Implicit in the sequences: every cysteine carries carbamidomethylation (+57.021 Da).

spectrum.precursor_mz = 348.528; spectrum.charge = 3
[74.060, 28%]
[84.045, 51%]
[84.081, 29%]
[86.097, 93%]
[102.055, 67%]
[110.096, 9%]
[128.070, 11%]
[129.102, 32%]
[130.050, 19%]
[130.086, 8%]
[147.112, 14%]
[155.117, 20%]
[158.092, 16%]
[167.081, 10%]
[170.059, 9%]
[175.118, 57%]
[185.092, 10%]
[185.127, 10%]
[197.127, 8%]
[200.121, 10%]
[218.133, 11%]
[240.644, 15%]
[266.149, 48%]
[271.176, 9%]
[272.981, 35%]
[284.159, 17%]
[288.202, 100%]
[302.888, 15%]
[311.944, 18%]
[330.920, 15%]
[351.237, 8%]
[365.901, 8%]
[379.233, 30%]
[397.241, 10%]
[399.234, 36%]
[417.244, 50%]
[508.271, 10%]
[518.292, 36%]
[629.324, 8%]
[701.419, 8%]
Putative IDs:
1. (+26.02)-EKIETELR [80%]
Neutral mass: 1042.562 Da
Labelled peaks: imm. T at 74.060, imm. E-H2O at 84.045, imm. K-NH3 at 84.081, imm. L/I at 86.097, imm. E at 102.055, a1 at 128.070, y1-NH3 at 158.092, y1 at 175.118, y3-H2O++ at 200.121, b2-H2O at 266.149, y2-NH3 at 271.176, b2 at 284.159, y2 at 288.202, b3-H2O at 379.233, b3 at 397.241, y3-H2O at 399.234, y3 at 417.244, b4-H2O at 508.271, y4 at 518.292, y5-H2O at 629.324

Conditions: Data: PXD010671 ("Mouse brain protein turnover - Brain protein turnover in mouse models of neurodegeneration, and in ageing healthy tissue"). The sample comes from Mus musculus. Mice fed 13C6-lysine diet for 6-8 days; tissue fractionated, proteins detergent-extracted, SDS-PAGE, 16 gel slices in-gel trypsin digested; nanoLC C18 120 min gradient, Q Exactive Plus DDA HCD; SILAM turnover and label-free quantification in MaxQuant. Sample conditions: medium: heavy lysine (13C6-lysine) diet. For digestion, trypsin was used. Fragmentation technique: HCD.